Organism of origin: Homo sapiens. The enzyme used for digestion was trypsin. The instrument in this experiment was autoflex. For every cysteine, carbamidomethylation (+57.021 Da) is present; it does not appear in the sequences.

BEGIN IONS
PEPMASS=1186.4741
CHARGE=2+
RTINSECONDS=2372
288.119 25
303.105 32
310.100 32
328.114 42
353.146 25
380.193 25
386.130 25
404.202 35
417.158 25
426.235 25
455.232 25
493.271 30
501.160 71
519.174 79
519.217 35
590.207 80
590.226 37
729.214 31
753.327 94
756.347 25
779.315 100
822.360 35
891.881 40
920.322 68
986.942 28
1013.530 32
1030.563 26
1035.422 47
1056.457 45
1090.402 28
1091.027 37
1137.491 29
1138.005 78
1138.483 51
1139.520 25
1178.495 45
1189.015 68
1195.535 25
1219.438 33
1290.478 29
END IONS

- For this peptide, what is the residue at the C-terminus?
  K, that is, lysine.

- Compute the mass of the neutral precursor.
  Subtract 1.00728 from the m/z and multiply the result by 2: 2370.934 Da.

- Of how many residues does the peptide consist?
  Its length is 21 residues.

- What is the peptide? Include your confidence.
  #1 [Acetyl]-METDAPQPGLASPDS[Phospho]PHDPCK - 0.99

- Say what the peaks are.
  288.119 → internal TDA
303.105 → b2
380.193 → internal PQPG
386.130 → b3-H2O
404.202 → y3
417.158 → internal ETDA
426.235 → internal PGLAS
493.271 → internal PQPGL
501.160 → b4-H2O
519.174 → b4
519.217 → y4
590.207 → b5
729.214 → internal PDS[Phospho]PHD
753.327 → y6
779.315 → y14²⁺
822.360 → y7-H3PO4
891.881 → y16²⁺
920.322 → y7
1035.422 → y19²⁺
1137.491 → precursor-H3PO4²⁺
1219.438 → y10
1290.478 → y11

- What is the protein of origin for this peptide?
  RNA-binding protein Musashi homolog 1 (MSI1, O43347), residues 1 to 21.

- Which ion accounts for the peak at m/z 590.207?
  The peak at m/z 590.207 is assigned to b5, which represents the first 5 residues (METDA), charge 1+.